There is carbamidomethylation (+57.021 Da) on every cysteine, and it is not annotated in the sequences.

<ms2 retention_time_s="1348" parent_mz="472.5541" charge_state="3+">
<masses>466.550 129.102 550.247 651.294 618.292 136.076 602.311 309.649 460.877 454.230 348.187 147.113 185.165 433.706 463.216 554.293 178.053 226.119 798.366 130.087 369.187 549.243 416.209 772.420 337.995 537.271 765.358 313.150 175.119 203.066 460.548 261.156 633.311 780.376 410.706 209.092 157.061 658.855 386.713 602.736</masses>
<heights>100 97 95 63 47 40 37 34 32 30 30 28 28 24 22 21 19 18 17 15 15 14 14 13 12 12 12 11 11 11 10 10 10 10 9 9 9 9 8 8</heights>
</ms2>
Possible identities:
1. KLDNM[Oxidation]FTSDSNK: 99%
Molecular formula: C58H94N16O23S
Calculated mass: 1414.6398 Da
Precursor error: +0.4 ppm
Explained intensity: 65%
Bonds covered: 7 of 11
Source protein: Nuclear pore complex protein DDB_G0274915 (DDB_G0274915, Q555D2)
Residues: 612-623
Species: Dictyostelium discoideum
What each peak is:
- 466.550: precursor-H2O+++
- 129.102: y1-H2O+
- 550.247: y5+
- 651.294: y6+
- 618.292: b5+
- 309.649: b5++
- 454.230: b4-NH3+
- 348.187: y3+
- 147.113: y1+
- 433.706: b7++
- 463.216: y4+
- 554.293: b5-CH4SO+
- 798.366: y7+
- 130.087: y1-NH3+
- 765.358: b6+
- 203.066: int SD
- 261.156: y2+

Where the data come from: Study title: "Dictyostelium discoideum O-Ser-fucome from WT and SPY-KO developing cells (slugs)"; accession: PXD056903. Taxonomy: Dictyostelium discoideum. Recorded for this sample: strain: AX3; genotype: wild type; treatment: immunoprecipitation with anti-O-Ser-fucose antibody; extract: anti-FOS immunoprecipitate. The proteins were cleaved with trypsin. Setup: Q Exactive Plus, HCD.